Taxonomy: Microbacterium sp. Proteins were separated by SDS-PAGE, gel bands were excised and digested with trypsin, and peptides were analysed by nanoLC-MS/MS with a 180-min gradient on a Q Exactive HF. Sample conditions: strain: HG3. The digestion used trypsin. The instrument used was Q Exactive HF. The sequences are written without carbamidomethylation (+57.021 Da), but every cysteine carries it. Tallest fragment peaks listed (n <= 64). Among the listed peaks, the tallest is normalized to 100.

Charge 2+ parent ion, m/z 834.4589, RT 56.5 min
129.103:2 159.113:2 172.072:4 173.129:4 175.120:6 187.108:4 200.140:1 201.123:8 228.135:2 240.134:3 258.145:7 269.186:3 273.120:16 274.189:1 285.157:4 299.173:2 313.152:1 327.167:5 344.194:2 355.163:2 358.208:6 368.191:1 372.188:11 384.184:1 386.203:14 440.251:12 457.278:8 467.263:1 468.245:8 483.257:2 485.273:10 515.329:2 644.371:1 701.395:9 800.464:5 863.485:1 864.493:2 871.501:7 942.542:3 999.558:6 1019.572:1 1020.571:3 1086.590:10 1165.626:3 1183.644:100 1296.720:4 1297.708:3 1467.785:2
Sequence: VTGNLPSGAAVGEQLVR
Chance of being right: 99%
Mods: none
Molecular formula: C71H122N22O24
Precursor error: +1.8 ppm
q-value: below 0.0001
Observed mass: 1666.903 Da
Residues the ladder does not order: V1-T2, Q14-L15
Marked peaks: y1 at 175.120, y2 at 274.189, y4 at 515.329, y5 at 644.371, y6 at 701.395, y7 at 800.464, y8 at 871.501, y9 at 942.542, y10 at 999.558, y11 at 1086.590, y12 at 1183.644, y13 at 1296.720, y15 at 1467.785, b2 at 201.123, b3 at 258.145, b4 at 372.188, b5 at 485.273, y12-H2O at 1165.626, b3-H2O at 240.134, b4-NH3 at 355.163, b5-H2O at 467.263, b5-NH3 at 468.245, a2 at 173.129, a4 at 344.194, a5 at 457.278, int GN at 172.072, int NL-CO at 200.140, int NL at 228.135, int TGN at 273.120, int GNL at 285.157, int GAAV at 299.173, int PSGA at 313.152, int TGNL at 386.203, int PSGAAV at 483.257